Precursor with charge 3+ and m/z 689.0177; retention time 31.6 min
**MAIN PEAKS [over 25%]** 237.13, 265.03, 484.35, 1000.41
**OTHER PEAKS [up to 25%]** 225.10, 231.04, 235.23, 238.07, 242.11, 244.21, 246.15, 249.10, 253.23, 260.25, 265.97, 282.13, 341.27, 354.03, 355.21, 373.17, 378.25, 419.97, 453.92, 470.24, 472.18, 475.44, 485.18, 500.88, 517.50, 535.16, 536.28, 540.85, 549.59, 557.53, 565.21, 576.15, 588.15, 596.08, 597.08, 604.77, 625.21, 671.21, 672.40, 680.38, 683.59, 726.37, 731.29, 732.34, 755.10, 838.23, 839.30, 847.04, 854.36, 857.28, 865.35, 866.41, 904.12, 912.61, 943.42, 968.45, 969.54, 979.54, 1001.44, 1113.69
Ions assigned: 260.25 is y2 +LK, 373.17 is y3 +L, 625.21 is y5 +HD, 726.37 is y6 +T, 857.28 is y7 +M, 912.61 is y15^2, 419.97 is b7^2, 484.35 is b8^2 +E, 604.77 is b10^2 +LQ, 242.11 is b2 or y2-18, 540.85 is b9^2 or y9-18^2
Match: KLNESHEELQMTHDLLK (0.99)
Calculated monoisotopic mass: 2064.0310 Da
Precursor error: +0.1 ppm
Explained intensity: 17%
Cleavages seen: 8 of 16
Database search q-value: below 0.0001
Taxon: Bacillus subtilis
Observed mass: 2064.031 Da

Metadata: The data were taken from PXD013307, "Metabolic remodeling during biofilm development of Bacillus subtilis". Source species: Bacillus subtilis subsp. subtilis NCIB 3610 = ATCC 6051 = DSM 10. Digestion protease: trypsin. Fragment ions were generated by HCD. Fragments were measured at unit resolution, so match them within 0.5 m/z.